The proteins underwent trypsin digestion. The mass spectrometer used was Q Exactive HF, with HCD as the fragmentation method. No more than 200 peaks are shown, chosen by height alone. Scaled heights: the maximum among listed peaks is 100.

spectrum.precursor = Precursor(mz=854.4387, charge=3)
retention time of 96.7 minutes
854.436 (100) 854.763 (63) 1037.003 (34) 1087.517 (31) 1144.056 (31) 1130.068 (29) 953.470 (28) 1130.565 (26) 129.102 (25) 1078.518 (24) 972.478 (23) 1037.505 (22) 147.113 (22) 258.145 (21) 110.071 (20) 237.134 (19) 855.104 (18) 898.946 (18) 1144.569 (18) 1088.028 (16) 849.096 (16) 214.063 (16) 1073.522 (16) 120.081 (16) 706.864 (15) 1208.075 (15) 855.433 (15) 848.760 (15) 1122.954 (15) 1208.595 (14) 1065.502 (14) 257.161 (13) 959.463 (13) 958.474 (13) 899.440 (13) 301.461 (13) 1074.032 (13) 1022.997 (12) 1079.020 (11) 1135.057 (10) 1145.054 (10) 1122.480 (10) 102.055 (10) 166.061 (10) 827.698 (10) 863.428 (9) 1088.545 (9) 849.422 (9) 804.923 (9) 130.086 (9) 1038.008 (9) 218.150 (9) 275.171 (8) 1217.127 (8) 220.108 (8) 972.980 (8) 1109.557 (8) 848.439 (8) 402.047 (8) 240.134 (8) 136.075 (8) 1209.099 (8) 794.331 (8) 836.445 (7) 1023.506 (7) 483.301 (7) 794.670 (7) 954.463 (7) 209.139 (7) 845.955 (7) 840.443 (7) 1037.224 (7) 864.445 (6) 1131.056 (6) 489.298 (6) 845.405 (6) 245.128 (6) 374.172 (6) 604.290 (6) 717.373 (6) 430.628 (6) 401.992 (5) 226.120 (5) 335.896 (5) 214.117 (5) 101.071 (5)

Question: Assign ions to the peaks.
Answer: 147.113 -> y1, 275.171 -> y2, 489.298 -> y4, 836.445 -> y7, 804.923 -> y14 2+, 214.117 -> b3, 483.301 -> b5, 953.470 -> b9, 1109.557 -> b11, 706.864 -> b13 2+, 863.428 -> b16 2+, 898.946 -> b17 2+, 972.478 -> b18 2+, 1037.003 -> b19 2+, 1087.517 -> b20 2+, 1144.056 -> b21 2+, 1208.075 -> b22 2+, 129.102 -> y1-H2O, 130.086 -> y1-NH3, 257.161 -> y2-H2O, 258.145 -> y2-NH3, 1078.518 -> b20-H2O 2+, 1135.057 -> b21-H2O 2+, 848.439 -> prec-H2O 3+, 848.760 -> prec-NH3 3+, 854.436 -> prec 3+, 101.071 -> immonium Q, 102.055 -> immonium E, 120.081 -> immonium F, 849.096 -> prec-NH3 3+ M+1, 854.763 -> prec 3+ M+1, 855.104 -> prec 3+ M+2, 855.433 -> prec 3+ M+3, 899.440 -> b17 2+ M+1, 972.980 -> b18 2+ M+1, 1037.505 -> b19 2+ M+1, 1038.008 -> b19 2+ M+2, 1079.020 -> b20-H2O 2+ M+1, 1088.028 -> b20 2+ M+1

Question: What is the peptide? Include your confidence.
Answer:
1. AAALRPEEDGVFRPSEAFETLQK 99%

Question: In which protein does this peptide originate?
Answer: Cytoskeleton-associated protein 4 (A0A480YZR2), residues 373 to 395; the same sequence is also encoded elsewhere (other genes: 2).

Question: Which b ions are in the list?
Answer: b3, b5, b9, b11, b13, b16, b17, b18, b19, b20, b21 and b22.

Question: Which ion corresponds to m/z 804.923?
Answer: You are looking at y14 2+ at m/z 804.923, which corresponds to the last 14 residues (GVFRPSEAFETLQK), charge 2+.

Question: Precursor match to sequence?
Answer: Theoretical m/z 854.4380; mass error +0.8 ppm.